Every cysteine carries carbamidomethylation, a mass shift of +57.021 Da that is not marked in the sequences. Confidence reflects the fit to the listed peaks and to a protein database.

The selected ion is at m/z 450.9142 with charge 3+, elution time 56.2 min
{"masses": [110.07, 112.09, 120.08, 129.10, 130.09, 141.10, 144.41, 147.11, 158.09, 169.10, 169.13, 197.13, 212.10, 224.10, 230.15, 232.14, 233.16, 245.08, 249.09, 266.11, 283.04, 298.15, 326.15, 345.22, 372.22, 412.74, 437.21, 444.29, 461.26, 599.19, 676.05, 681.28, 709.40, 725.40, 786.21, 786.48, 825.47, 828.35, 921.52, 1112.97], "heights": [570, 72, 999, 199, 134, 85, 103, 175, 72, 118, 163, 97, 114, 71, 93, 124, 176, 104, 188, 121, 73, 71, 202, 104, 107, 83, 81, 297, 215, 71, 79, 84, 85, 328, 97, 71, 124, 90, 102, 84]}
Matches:
* NPAFPVGSHVIGR, probability 0.99
Calculated monoisotopic mass: 1349.7204 Da | Precursor error: +0.3 ppm | Bonds covered: 7 of 12 | Protein match: Prostaglandin reductase 1 (PTGR1, A0A671UGX6) | Residues: 92-104 | Taxon: Sparus aurata | Stretches of unproven order: N1-P2, A3-F4, G7-H9, G12-R13
Explained peaks:
ion	m/z
y2	232.14
y3	345.22
y4	444.29
y7	725.40
y8(2+)	412.74
y9	921.52
y9(2+)	461.26
b2	212.10
y1-NH3	158.09
b3-NH3	266.11
int. PA-CO	141.10
int. PA	169.10
int. PV-CO	169.13
int. PV	197.13
Imm-H	110.07
Imm-R-NH3	112.09
Imm-F	120.08

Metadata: Species of origin: Sparus aurata. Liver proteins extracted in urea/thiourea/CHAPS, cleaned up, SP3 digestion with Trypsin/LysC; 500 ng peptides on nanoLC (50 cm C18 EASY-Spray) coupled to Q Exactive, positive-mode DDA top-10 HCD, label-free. Experimental condition: material: liver; trial: net handling; time: 45 days. Digestion enzyme: trypsin. Instrument used: Q Exactive.